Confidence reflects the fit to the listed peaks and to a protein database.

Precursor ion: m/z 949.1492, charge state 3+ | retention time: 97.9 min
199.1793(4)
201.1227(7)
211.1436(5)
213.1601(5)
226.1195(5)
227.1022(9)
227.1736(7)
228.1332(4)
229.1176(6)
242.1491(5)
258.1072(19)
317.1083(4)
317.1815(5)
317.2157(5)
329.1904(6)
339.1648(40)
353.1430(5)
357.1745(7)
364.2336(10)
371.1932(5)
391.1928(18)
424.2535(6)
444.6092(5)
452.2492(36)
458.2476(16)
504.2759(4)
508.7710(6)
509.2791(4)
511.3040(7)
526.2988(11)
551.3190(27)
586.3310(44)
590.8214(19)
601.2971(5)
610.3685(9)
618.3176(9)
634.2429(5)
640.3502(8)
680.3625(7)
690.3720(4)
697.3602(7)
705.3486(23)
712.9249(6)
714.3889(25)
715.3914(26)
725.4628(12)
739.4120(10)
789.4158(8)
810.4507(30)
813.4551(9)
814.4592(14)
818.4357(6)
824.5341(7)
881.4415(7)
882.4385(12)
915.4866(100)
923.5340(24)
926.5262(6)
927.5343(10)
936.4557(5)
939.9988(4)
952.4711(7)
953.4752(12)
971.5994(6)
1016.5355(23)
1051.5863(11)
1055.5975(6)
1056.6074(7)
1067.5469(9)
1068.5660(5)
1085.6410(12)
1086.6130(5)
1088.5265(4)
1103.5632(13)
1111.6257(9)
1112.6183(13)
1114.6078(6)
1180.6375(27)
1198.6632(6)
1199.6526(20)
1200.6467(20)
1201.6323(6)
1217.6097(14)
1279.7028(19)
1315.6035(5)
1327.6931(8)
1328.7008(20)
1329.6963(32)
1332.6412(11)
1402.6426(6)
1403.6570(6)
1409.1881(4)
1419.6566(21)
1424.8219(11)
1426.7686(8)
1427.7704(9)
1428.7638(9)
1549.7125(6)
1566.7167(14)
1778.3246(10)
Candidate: LLHFVEAIQEVFSDNSTPLSNLSER
Chance of being right: 99%
Modified residues: none | Molecular formula: C126H197N33O42 | Calculated mass: 2844.4294 Da | Error: -1.3 ppm | Bonds covered: 21 of 24 | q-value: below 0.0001 | Organism: Homo sapiens | Observed mass: 2844.426 Da | Order taken from the database: S23-R25
Annotated peaks:
199.18 → a2
201.12 → internal-LS
211.14 → internal-PL
227.17 → b2
228.13 → internal-NL
229.12 → internal-VE
242.15 → internal-IQ
258.11 → internal-QE
317.11 → internal-SDN
339.16 → internal-QEV-H2O
357.17 → internal-QEV
364.23 → b3
371.19 → internal-IQE
391.19 → y3
458.25 → y8++
504.28 → y4
508.77 → y9++
511.30 → b4
526.30 → b9++
590.82 → b10++
601.30 → y5-NH3
610.37 → b5
618.32 → y5
640.35 → b11++
705.35 → y6
739.41 → b6
810.45 → b7
818.44 → y7
915.49 → y8
923.53 → b8
1016.54 → y9
1051.59 → b9
1103.56 → y10
1180.64 → b10
1217.61 → y11
1279.70 → b11
1315.60 → y12-NH3
1332.64 → y12
1402.64 → y13-NH3
1403.66 → y13-NH3 13C
1419.66 → y13
1426.77 → b12
1427.77 → b12 13C
1428.76 → b12 13C2
1549.71 → y14-NH3

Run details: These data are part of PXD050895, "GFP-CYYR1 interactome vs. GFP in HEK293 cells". The material is from Homo sapiens. The sample: strain: HEK293; material: cell lysate; extract: GFP-Trap affinity pull-down. Proteolysis: trypsin. Instrument: Q Exactive HF-X (fragmentation by HCD).